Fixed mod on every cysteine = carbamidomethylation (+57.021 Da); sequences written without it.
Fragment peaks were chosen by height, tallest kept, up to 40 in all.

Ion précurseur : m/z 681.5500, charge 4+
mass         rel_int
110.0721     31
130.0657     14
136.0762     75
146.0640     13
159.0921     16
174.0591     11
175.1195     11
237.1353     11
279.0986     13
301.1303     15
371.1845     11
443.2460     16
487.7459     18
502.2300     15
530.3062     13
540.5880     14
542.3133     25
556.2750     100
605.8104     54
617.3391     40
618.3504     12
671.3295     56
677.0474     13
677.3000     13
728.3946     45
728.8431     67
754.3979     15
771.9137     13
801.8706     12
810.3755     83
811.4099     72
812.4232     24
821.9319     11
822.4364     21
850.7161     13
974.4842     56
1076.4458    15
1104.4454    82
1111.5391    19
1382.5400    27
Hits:
#1 AVRVWCDGCYDMVHYGHSNQLR (confidence 0.90)
PTMs: only the fixed ones
Share of listed intensity explained: 62%
Bond coverage: 10 of 21
Species: Homo sapiens
Neutral mass: 2722.171 Da
Fragment assignments:
110.07	H immonium
136.08	Y immonium
159.09	W immonium
175.12	y1
237.14	int(VH)
279.10	int(YD)
301.13	int(HY)
371.18	y9³⁺
487.75	y8²⁺
530.31	y4
540.59	y13³⁺
556.28	y9²⁺
605.81	y10²⁺
617.34	y5
671.33	y11²⁺
677.30	precursor-NH3⁴⁺
728.84	y12²⁺
754.40	y6
810.38	y13²⁺
974.48	y8
1111.54	y9

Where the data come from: Species of origin: Homo sapiens. Proteolytic enzyme: trypsin. The method of fragmentation was HCD.